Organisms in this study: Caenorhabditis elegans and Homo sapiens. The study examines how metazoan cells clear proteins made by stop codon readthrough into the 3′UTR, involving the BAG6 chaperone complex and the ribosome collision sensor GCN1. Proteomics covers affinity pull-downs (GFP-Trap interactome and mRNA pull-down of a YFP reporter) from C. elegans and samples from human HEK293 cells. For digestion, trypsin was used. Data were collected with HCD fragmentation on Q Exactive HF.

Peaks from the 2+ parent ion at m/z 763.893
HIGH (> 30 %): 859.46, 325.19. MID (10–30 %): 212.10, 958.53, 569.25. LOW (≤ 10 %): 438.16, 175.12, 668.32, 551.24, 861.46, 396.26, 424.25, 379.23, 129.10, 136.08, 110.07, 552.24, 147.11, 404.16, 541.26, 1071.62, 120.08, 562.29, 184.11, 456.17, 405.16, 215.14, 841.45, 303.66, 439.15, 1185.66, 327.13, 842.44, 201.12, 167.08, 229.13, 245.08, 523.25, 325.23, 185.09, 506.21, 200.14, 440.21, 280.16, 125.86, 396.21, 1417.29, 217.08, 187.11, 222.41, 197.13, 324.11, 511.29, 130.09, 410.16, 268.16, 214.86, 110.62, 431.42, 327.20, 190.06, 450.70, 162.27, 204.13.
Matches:
  EDPNLVPSISNK(cm)R, probability 0.70
Neutral mass: 1525.771 Da
Annotation: 167.08 int. PS-H2O; 175.12 y1; 184.11 int. PN-CO; 185.09 int. PS; 197.13 int. VP; 201.12 int. SI; 212.10 int. PN; 217.08 a2; 245.08 b2; 324.11 b3-H2O; 325.19 int. PNL; 424.25 int. PNLV; 438.16 b4-H2O; 440.21 int. DPNL; 456.17 b4; 541.26 a5; 551.24 b5-H2O; 562.29 y4; 569.25 b5; 668.32 b6; 841.45 y7-H2O; 842.44 y7-NH3; 859.46 y7; 958.53 y8; 1071.62 y9; 1185.66 y10